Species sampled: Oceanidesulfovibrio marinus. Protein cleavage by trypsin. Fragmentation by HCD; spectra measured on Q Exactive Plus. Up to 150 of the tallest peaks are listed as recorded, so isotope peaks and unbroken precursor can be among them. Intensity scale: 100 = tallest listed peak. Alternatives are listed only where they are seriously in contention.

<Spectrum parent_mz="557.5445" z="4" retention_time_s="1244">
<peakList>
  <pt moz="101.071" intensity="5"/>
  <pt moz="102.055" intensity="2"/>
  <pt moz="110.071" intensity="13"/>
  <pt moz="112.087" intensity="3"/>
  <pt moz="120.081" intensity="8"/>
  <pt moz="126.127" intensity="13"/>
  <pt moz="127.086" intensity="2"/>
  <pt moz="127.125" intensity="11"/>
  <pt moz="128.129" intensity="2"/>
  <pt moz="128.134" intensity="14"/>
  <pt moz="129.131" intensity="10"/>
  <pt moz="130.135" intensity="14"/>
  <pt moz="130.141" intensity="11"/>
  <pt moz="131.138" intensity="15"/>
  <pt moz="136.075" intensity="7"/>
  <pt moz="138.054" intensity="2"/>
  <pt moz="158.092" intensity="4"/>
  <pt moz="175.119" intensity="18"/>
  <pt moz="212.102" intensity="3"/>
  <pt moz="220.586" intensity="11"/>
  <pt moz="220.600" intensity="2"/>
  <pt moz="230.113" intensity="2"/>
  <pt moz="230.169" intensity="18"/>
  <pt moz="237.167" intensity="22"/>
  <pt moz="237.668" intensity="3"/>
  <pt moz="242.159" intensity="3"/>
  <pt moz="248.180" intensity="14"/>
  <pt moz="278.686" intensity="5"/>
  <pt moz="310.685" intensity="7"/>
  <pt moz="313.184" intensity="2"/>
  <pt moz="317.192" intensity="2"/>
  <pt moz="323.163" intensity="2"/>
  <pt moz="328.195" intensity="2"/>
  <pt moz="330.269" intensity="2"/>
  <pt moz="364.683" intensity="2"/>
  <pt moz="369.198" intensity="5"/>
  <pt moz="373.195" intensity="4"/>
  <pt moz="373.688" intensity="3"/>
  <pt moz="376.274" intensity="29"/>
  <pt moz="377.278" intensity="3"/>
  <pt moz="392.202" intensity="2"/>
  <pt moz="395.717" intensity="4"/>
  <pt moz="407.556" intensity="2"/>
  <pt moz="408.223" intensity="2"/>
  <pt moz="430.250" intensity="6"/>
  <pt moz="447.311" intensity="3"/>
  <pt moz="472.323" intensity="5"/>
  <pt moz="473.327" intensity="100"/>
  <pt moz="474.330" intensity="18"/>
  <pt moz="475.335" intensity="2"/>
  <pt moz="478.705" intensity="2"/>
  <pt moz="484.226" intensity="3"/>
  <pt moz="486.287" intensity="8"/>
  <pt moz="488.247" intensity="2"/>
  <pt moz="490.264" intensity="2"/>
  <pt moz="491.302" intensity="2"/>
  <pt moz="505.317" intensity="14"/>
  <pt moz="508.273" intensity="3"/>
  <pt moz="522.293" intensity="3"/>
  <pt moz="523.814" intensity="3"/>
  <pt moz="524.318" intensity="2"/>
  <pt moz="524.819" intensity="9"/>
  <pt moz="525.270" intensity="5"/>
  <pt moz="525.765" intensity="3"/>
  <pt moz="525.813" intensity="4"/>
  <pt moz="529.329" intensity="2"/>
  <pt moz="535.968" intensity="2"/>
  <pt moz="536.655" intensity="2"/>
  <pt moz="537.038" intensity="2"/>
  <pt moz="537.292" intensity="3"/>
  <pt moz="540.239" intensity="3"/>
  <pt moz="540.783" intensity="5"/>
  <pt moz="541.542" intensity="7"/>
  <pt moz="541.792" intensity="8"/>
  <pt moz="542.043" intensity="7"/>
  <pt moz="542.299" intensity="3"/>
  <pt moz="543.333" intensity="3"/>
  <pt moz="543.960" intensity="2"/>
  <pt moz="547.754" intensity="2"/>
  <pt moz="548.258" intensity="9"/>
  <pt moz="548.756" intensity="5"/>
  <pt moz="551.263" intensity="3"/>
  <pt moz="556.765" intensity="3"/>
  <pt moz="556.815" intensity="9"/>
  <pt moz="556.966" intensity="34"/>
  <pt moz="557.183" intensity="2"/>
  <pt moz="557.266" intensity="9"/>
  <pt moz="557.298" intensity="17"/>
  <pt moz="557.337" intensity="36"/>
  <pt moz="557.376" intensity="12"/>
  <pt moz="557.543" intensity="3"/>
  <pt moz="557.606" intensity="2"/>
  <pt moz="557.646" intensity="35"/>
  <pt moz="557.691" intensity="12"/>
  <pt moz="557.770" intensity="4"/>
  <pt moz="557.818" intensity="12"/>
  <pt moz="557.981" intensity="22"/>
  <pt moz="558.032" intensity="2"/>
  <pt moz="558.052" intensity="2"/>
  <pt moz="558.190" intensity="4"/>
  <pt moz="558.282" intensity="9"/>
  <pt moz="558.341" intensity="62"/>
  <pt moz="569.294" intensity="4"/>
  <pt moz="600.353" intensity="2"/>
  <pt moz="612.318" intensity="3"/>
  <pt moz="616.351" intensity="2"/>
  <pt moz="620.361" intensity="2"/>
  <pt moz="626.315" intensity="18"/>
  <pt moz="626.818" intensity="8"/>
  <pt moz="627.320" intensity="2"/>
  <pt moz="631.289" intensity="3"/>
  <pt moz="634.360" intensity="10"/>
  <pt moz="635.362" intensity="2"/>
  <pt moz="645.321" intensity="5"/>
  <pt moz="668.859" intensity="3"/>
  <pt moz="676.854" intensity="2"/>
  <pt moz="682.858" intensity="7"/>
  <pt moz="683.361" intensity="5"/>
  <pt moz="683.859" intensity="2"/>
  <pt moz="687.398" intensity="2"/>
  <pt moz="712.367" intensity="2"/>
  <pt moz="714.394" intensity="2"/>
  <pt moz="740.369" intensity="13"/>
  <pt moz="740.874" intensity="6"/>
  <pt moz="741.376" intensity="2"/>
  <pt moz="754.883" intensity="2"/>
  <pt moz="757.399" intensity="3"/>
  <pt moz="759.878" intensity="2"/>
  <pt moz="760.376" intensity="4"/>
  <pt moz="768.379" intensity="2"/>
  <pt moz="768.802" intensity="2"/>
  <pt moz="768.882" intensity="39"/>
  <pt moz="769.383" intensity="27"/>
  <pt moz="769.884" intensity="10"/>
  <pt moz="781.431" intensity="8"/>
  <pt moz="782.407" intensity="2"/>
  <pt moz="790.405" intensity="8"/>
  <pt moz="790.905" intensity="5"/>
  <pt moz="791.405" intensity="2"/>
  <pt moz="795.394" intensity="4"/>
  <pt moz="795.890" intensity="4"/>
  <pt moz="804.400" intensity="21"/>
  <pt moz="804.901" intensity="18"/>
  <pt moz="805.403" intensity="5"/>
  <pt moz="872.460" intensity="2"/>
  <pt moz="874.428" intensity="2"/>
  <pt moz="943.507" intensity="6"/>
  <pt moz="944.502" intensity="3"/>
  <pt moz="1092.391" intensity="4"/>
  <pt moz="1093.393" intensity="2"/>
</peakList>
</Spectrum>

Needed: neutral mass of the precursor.
2226.149 Da [(m/z − 1.00728) × 4].

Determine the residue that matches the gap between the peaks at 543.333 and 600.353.
The gap amounts to 57.020; the matching residue is glycine (G) at residue mass 57.021.

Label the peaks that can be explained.
473.33	y2+
768.88	b14++
376.27	y1+
769.38	b14++ M+1
237.17	y2++
804.40	b15++
230.17	tag ion
474.33	y2+ M+1
626.32	b11++
804.90	b15++ M+1
131.14	reporter
130.14	reporter
128.13	reporter
126.13	reporter
740.37	b13++
110.07	imm H
130.14	reporter
127.13	reporter
129.13	reporter
769.88	b14++ M+2
626.82	b11++ M+1
541.79	prec-CH4SO++++ M+1
310.69	y3++
542.04	prec-CH4SO++++ M+2
541.54	prec-CH4SO++++
682.86	b12++
943.51	b8+
740.87	b13++ M+1
430.25	b2+
278.69	y3-CH4SO++
683.36	b12++ M+1
805.40	b15++ M+2
101.07	imm Q
540.78	b9++
795.89	b15-NH3++
760.38	b14-NH3++
569.29	b10++
795.39	b15-H2O++
237.67	y2++ M+1
557.54	prec++++
212.10	TQ-H2O internal
543.33	b3+
542.30	prec-CH4SO++++ M+3
944.50	b8+ M+1
377.28	y1+ M+1
230.11	TQ internal
475.34	y2+ M+2
741.38	b13++ M+2
600.35	b4+
627.32	b11++ M+2
759.88	b14-H2O++
128.13	reporter
714.39	b6+
620.36	y3+
102.06	imm E
683.86	b12++ M+2

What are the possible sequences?
[+229.1629]-AELGGGTQHGNLDGAM[+15.9949]PK[+229.1629] - 99%